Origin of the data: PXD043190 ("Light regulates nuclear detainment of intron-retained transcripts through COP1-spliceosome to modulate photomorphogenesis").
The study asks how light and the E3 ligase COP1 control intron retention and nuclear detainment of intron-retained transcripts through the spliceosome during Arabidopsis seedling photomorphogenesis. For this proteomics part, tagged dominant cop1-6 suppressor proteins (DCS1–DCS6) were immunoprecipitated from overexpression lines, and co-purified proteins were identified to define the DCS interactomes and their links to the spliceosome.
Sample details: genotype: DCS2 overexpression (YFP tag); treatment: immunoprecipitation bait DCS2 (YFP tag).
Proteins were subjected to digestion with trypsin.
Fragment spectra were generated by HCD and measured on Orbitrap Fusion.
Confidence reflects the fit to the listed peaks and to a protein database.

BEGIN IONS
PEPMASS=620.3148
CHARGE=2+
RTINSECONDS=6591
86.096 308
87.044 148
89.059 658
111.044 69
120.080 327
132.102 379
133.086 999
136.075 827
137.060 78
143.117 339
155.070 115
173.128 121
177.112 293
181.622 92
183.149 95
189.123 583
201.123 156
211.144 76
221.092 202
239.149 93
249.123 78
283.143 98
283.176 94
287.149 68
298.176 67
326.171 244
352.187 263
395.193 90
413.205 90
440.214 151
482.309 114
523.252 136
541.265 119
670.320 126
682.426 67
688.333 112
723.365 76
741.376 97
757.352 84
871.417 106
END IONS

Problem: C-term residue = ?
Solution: Leucine or isoleucine, i.e. L/I.

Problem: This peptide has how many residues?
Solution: Number of residues: 11.

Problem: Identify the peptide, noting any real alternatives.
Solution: ISPLDNTFYGL (confidence 0.98)

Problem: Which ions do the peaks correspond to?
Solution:
ion	m/z
L/I immonium	86.096
F immonium	120.080
y1	132.102
Y immonium	136.075
a2	173.128
internal PL-CO	183.149
y2	189.123
b2	201.123
internal PL	211.144
internal YG	221.092
internal TF	249.123
b3	298.176
internal PLD	326.171
y3	352.187
internal SPLD	413.205
internal PLDN	440.214
internal PLDNTF	688.333
b7-H2O	723.365
b7	741.376
b8-NH3	871.417

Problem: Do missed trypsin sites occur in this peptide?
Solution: Missed cleavages: none.